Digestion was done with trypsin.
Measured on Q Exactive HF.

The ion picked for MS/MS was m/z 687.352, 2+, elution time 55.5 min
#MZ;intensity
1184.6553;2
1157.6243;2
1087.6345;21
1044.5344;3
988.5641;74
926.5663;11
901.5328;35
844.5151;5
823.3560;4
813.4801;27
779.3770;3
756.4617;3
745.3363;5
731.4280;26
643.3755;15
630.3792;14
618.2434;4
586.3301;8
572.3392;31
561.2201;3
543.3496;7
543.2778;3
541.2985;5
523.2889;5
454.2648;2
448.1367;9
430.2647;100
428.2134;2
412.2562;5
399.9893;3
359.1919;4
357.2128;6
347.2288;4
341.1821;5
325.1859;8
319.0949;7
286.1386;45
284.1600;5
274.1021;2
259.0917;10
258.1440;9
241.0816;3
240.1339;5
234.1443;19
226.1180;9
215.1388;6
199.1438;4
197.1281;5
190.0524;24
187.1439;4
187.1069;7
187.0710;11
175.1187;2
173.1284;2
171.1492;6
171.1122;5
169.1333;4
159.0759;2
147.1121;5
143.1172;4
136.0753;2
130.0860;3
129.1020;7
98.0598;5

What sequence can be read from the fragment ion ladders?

The precursor m/z of 687.352 at charge 2+ translates to a neutral mass of 1372.689 Da.

Take water plus a proton (19.018) as the start and read the y series from the C-terminus:
y1 147.1121: +128.0943 = K
y3 347.2288: +200.1167 = a gap (could be L/I + S, or T + V, in either order)
y5 572.3392: +225.1104 = a gap (could be P + Q, in either order)
y6 643.3755: +71.0363 = A
y7 756.4617: +113.0862 = L/I
y8 813.4801: +57.0184 = G
y9 926.5663: +113.0862 = L/I
y11 1184.6553: +258.0890 = possibly E + E
How far from the last y ion to MH+? 189.04 = M(+15.99) with the terminal +42.01

From the N-terminus, the b series, with one proton (1.007) as its origin:
b1 190.0524: +189.0451 = M(+15.99) with the terminal +42.01
b2 319.0949: +129.0425 = E
b3 448.1367: +129.0418 = E
b4 561.2201: +113.0834 = L/I
b5 618.2434: +57.0233 = G

Putting the steps together: (ac)-M(ox)EELGLA{225.1104}{200.1167}K. This is not a full sequence. Leu and Ile weigh the same, so both are written L.

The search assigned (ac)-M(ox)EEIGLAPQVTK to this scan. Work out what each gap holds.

PQ weighs 225.111, for the gap of 225.1104.
VT weighs 200.116, for the gap of 200.1167.
Its calculated mass is 1372.691 Da, and the precursor gives 1372.689.

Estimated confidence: confident
Annotated peaks: [(147.1121, "y1"), (347.2288, "y3"), (572.3392, "y5"), (643.3755, "y6"), (756.4617, "y7"), (813.4801, "y8"), (926.5663, "y9"), (1184.6553, "y11"), (190.0524, "b1"), (319.0949, "b2"), (448.1367, "b3"), (561.2201, "b4"), (618.2434, "b5"), (129.1020, "y1-H2O"), (130.0860, "y1-NH3"), (325.1859, "internal PQV")]
Another precursor seems to contribute: ADVVSGLTSLPVSK, 2+, precursor 686.89. Ions: b2 187.0710, y2 234.1443, b3 286.1386, y4 430.2647, y5 543.3496, y6 630.3792, y7 731.4280, y8 844.5151, y9 901.5328, y10 988.5641, y11 1087.6345